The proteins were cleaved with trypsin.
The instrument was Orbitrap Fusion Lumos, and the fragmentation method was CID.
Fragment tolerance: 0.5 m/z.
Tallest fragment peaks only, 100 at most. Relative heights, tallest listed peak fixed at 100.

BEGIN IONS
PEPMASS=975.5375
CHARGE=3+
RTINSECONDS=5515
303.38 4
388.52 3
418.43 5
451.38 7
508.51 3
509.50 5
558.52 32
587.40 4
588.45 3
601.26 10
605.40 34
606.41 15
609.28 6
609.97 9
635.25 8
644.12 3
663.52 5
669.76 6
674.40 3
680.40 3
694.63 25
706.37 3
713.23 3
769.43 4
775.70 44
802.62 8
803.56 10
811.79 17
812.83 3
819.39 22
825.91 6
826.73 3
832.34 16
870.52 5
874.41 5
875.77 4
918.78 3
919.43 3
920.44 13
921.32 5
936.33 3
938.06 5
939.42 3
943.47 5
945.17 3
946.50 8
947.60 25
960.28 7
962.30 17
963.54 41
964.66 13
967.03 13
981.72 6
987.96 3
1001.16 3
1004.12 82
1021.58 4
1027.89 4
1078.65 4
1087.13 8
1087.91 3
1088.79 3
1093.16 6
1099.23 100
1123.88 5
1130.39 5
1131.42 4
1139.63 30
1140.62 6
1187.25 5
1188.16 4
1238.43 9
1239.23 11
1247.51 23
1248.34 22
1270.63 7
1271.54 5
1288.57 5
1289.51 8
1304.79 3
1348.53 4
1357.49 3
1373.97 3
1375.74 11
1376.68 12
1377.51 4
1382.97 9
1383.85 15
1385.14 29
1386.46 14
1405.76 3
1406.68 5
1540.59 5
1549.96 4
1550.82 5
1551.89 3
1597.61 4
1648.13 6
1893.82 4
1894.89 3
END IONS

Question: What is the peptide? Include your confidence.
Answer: [TMTpro]-SFTETMSSLSPGK[TMTpro]PWQTK[TMTpro] (confidence 0.99)

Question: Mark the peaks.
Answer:
* 451.38 = y1
* 680.40 = y3
* 769.43 = b4
* 775.70 = y8^2
* 819.39 = y9^2
* 870.52 = b5
* 875.77 = y10^2
* 946.50 = y5-NH3
* 962.30 = y12^2
* 963.54 = y5
* 964.66 = y5+i
* 981.72 = b13^2
* 1078.65 = y14^2
* 1187.25 = b16^2
* 1270.63 = b9-H2O
* 1271.54 = b9-H2O+i
* 1288.57 = b9
* 1375.74 = b10
* 1549.96 = y8
* 1550.82 = y8+i

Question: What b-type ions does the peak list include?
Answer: b4, b5, b9, b10, b13 and b16.

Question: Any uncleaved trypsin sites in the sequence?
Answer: There are none.